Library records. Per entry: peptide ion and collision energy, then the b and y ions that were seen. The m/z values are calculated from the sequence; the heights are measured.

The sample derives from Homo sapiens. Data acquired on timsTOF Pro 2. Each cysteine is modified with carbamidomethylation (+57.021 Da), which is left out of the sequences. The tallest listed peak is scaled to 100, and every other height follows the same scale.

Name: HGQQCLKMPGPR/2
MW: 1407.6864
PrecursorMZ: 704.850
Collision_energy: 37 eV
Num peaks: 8
272.172 76 y2
323.146 100 b3
451.205 85 b4
958.496 63 y8
983.455 97 b8
1086.555 44 y9
1137.529 68 b10
1214.613 50 y10

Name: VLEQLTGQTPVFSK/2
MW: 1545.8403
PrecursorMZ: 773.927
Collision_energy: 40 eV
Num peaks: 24
213.160 1 b2
234.145 1 y2
342.202 10 b3
381.213 26 y3
470.261 13 b4
480.282 3 y4
577.334 43 y5
583.345 27 b5
678.382 27 y6
684.393 9 b6
741.414 2 b7
806.441 15 y7
863.462 61 y8
869.473 10 b8
964.510 100 y9
970.520 16 b9
1067.573 1 b10
1077.594 34 y10
1166.642 3 b11
1205.652 10 y11
1313.710 2 b12
1334.695 9 y12
1400.742 2 b13
1447.779 1 y13

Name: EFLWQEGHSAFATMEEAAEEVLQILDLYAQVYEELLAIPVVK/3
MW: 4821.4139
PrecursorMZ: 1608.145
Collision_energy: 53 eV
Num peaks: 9
246.181 73 y2
442.302 93 y4
555.386 89 y5
626.424 100 y6
739.508 61 y7
852.592 83 y8
1374.136 76 b24++
1394.275 11 y24++
1626.266 11 b28++

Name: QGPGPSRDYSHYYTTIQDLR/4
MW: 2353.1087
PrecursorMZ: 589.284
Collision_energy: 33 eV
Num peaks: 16
288.203 52 y2
398.191 28 b8++
403.230 33 y3
524.246 49 b6
531.289 83 y4
586.801 51 y9++
591.768 39 b11++
644.373 41 y5
673.300 38 b12++
745.420 100 y6
846.468 50 y7
1009.531 46 y8
1036.495 25 y17++
1045.470 50 b10
1172.595 25 y9
1182.529 21 b11

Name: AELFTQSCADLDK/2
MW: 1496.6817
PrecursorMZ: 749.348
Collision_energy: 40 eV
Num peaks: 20
201.087 23 b2
262.140 13 y2
314.171 23 b3
375.224 16 y3
461.239 11 b4
490.251 27 y4
561.288 12 y5
562.287 100 b5
690.346 16 b6
721.319 29 y6
777.378 15 b7
808.351 60 y7
936.409 39 y8
937.408 43 b8
1008.445 3 b9
1037.457 37 y9
1123.472 6 b10
1184.525 9 y10
1236.557 10 b11
1297.609 10 y11

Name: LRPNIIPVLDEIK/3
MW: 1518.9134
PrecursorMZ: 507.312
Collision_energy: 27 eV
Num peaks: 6
270.192 24 b2
481.288 53 b4
594.372 100 b5
707.456 38 b6
716.419 15 y6
813.472 51 y7